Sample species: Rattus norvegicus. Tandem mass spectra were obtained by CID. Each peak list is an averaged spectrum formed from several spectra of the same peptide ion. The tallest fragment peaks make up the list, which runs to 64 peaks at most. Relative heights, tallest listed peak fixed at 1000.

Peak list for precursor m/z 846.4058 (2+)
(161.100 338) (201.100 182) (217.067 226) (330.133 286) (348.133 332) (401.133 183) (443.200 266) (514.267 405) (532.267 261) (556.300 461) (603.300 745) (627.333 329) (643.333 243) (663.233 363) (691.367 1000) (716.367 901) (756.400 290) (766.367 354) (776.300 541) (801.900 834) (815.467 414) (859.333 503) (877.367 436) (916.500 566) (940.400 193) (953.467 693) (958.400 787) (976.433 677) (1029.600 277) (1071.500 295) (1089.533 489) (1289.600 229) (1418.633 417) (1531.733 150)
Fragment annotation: 532.27 y5, 603.30 y6, 716.37 y7, 815.47 y8, 916.50 y9, 1029.60 y10, 348.13 b3, 663.23 b6, 776.30 b7, 877.37 b8, 976.43 b9, 1089.53 b10, 1289.60 b12, 1418.63 b13, 1531.73 b14, 514.27 y5-H2O, 859.33 b8-H2O, 958.40 b9-H2O, 1071.50 b10-H2O, 330.13 int. AEE
Call: SEMEDALTVIAEELAA - confident, 99%
Mods: none
Formula: C71H118N16O29S
Monoisotopic mass: 1690.7971 Da
Order not fixed by the main ion series: S1-M3, E4-A6